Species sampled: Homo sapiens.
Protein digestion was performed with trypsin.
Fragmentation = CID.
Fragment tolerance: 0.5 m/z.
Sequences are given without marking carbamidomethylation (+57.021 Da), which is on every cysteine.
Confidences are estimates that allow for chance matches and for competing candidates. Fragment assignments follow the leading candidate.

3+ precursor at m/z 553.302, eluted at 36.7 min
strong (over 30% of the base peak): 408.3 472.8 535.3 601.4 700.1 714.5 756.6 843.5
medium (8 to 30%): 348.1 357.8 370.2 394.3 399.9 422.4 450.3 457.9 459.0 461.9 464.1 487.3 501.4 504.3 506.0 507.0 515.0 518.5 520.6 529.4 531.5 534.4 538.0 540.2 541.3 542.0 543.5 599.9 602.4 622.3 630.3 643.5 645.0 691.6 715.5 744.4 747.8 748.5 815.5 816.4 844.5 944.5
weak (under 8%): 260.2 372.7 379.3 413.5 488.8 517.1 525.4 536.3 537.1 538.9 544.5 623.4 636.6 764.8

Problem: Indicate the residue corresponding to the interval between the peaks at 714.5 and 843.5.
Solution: The distance between the peaks is 129.0, which fits the residue mass of glutamate (E), 129.0.

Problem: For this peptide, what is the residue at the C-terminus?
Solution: Lysine, written K.

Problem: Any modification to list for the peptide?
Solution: The answer is no.

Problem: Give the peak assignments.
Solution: y(2) +IK at 260.2 | y(4) +NI at 487.3 | y(5) +N at 601.4 | y(6) +I at 714.5 | y(6)^2 at 357.8 | y(7) +E at 843.5 | y(7)^2 at 422.4 | y(8)^2 +A at 457.9 | y(9)^2 +N at 515.0 | y(11)^2 +ME at 645.0 | b(3) +KQI at 370.2 | b(4) +M at 501.4 | b(5) +E at 630.3 | b(6) +N at 744.4 | b(6)^2 at 372.7 | b(7) +A at 815.5 | b(7)^2 at 408.3 | b(8) +E at 944.5 | b(8)^2 at 472.8 | b(9)^2 +I at 529.4 | b(11)^2 +NN at 643.5 | b(12)^2 +I at 700.1 | b(13)^2 +I at 756.6 | y(7)-H2O^2 at 413.5 | y(5) M+1 at 602.4 | y(6) M+1 at 715.5 | b(7) M+1 at 816.4 | y(7) M+1 at 844.5

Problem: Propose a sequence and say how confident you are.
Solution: KQIMENAEINNIIK (99%)

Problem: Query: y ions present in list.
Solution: y2, y4, y5, y6, y7, y8, y9 and y11.

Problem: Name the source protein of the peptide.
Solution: DNA topoisomerase 2-alpha (TOP2A, P11388), residues 499 to 512; number of other genes with the same peptide: 1.

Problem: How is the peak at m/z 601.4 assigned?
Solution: The ion at m/z 601.4 is y(5), corresponding to the last 5 residues (NNIIK), charge 1+.

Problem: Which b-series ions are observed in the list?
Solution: b3, b4, b5, b6, b7, b8, b9, b11, b12 and b13.